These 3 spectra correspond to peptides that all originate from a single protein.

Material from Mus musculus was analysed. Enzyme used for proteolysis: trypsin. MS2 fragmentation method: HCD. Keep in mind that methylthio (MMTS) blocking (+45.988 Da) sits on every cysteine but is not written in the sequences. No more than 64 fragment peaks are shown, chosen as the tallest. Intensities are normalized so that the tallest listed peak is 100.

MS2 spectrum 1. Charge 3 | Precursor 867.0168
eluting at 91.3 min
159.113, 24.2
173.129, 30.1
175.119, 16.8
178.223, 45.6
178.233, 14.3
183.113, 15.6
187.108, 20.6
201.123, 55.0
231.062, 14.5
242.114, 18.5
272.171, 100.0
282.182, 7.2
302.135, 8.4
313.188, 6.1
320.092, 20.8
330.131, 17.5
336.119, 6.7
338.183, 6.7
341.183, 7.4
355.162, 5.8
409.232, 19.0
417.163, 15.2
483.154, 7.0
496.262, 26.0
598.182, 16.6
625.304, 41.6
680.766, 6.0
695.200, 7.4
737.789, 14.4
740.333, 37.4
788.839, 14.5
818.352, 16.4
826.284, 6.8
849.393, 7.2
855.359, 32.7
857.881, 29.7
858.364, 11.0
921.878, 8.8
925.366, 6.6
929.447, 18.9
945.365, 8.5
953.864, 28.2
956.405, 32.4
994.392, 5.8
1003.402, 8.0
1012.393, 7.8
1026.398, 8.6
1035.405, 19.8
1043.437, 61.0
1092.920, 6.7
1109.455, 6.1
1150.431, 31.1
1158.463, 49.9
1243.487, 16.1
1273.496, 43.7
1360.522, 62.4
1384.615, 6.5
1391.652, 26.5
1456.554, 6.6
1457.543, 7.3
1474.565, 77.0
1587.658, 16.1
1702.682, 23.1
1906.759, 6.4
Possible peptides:
- ISVDDYGM[Oxidation]DLNSDDSTDDESHPR, probability 99%
Ions assigned:
- y1, 175.12
- y2, 272.17
- y3, 409.23
- y4, 496.26
- y5, 625.30
- y6, 740.33
- y7, 855.36
- y8, 956.41
- y9, 1043.44
- y10, 1158.46
- y11, 1273.50
- y12, 1360.52
- y12++, 680.77
- y13, 1474.57
- y13++, 737.79
- y14, 1587.66
- y15, 1702.68
- y16++, 925.37
- y17, 1906.76
- y17++, 953.86
- y18++, 1035.41
- y19++, 1092.92
- y20++, 1150.43
- y22++, 1243.49
- b2, 201.12
- b9, 1012.39
- y9-NH3, 1026.40
- y13-H2O, 1456.55
- y13-NH3, 1457.54
- y17-CH4SO++, 921.88
- y17-NH3++, 945.37
- y18-CH4SO++, 1003.40
- b2-H2O, 183.11
- b3-H2O, 282.18
- b9-H2O, 994.39
- a2, 173.13
- internal-SV-CO, 159.11
- internal-SV, 187.11
- internal-DD, 231.06
- internal-SVD, 302.14
- internal-GM[Oxidation]D, 320.09
- internal-VDD, 330.13
- internal-DYG, 336.12
- internal-SVDD, 417.16
- internal-DYGM[Oxidation], 483.15

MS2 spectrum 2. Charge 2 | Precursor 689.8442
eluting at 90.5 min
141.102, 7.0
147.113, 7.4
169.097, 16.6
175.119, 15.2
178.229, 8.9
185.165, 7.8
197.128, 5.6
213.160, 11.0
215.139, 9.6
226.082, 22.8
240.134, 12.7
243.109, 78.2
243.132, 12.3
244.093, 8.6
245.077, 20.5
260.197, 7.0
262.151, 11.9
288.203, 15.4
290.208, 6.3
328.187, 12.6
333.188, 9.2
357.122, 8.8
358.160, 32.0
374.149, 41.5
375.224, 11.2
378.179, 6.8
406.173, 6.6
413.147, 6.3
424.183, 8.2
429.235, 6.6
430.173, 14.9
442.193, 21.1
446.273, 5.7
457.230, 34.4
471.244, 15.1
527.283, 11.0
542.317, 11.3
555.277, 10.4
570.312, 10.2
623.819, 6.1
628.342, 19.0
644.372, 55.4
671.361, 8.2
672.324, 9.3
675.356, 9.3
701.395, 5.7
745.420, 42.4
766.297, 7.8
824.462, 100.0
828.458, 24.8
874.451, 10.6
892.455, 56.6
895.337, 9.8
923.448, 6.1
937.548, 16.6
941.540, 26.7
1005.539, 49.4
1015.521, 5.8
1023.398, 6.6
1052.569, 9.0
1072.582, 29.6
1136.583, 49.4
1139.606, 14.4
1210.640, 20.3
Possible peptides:
- NQMLM[Oxidation]TPTLASR, probability 99%
Ions assigned:
- y1, 175.12
- y2, 262.15
- y3, 333.19
- y4, 446.27
- y6, 644.37
- y7, 745.42
- y8, 892.46
- y9, 1005.54
- y10, 1136.58
- b2, 243.11
- b3, 374.15
- y8-CH4SO, 828.46
- y8-H2O, 874.45
- y9-CH4SO, 941.54
- y10-CH4SO, 1072.58
- y11-H2O++, 623.82
- b2-NH3, 226.08
- b3-NH3, 357.12

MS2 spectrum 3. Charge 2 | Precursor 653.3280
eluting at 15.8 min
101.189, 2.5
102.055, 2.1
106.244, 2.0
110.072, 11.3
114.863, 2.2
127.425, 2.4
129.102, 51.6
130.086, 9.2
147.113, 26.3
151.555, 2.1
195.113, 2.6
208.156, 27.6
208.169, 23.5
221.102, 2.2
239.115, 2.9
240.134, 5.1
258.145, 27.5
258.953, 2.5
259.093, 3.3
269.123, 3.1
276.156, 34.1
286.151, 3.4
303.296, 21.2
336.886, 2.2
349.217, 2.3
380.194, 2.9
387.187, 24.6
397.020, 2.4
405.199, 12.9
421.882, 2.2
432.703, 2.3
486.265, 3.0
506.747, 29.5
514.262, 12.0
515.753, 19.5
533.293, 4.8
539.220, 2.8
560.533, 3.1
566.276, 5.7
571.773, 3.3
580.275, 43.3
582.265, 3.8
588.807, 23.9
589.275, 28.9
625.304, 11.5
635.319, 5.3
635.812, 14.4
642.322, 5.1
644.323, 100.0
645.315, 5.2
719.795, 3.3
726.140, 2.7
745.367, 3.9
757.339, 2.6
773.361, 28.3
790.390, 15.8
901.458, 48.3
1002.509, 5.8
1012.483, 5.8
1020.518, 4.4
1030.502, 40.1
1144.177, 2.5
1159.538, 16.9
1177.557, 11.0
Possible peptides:
- ERVEQMKEEK, probability 99%
Ions assigned:
- y1, 147.11
- y2, 276.16
- y3, 405.20
- y4, 533.29
- y9++, 588.81
- b2, 286.15
- b4, 514.26
- b5, 642.32
- b6, 773.36
- b6++, 387.19
- b7, 901.46
- b8, 1030.50
- b8++, 515.75
- b9, 1159.54
- b9++, 580.28
- y1-H2O, 129.10
- y1-NH3, 130.09
- y2-H2O, 258.15
- b2-NH3, 269.12
- b8-H2O, 1012.48
- b8-H2O++, 506.75
- a1, 102.06
- a4, 486.27
- a6, 745.37
- a8, 1002.51
- prec-H2O++, 644.32
- internal-EE, 259.09

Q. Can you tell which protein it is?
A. Inner centromere protein (Incenp, Q9WU62).

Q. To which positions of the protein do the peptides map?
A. NQMLMTPTLASR (476-487), ERVEQMKEEK (561-570), ISVDDYGMDLNSDDSTDDESHPR (785-807).

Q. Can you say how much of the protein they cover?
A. Residue count: 45 covered of 880 total (5%).